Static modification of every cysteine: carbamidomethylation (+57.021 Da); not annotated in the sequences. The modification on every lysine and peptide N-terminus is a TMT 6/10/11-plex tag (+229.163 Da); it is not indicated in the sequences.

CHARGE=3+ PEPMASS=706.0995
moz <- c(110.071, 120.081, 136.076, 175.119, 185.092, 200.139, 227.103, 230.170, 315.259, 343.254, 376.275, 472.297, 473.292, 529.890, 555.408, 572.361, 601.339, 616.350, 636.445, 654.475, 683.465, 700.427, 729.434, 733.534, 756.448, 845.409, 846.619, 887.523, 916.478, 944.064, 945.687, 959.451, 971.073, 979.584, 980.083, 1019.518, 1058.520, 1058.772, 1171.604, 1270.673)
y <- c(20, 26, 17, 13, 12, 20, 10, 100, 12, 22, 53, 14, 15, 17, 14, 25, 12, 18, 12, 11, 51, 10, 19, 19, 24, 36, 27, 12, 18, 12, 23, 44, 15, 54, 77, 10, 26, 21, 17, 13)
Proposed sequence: LEEEDNVLVLKK 0.99
Modifications: only the fixed ones | Precursor mass error: +0.3 ppm | Share of listed intensity explained: 51% | Bonds covered: 10 of 11 | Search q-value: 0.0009 | Protein's organism: Mus musculus | Peptide ends: one end was not made by the enzyme
Explained peaks: cleaved tag at 230.170; a1 at 315.259; b1 at 343.254; y1 at 376.275; b2 at 472.297; y5++ at 529.890; b3 at 601.339; y7++ at 636.445; parent-NH3+++ at 700.427; y2 at 733.534; b5 at 845.409; y3 at 846.619; y11++ at 887.523; y4 at 945.687; b6 at 959.451; b7 at 1058.520; y5 at 1058.772; b8 at 1171.604; b9 at 1270.673

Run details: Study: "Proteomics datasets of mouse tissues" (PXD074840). Sample origin: Mus musculus. Conditions of this sample: strain: C57BL/6N; sex: male and female mixed in TMT set. Proteins were digested with trypsin. Measured on Orbitrap Exploris 240 (HCD).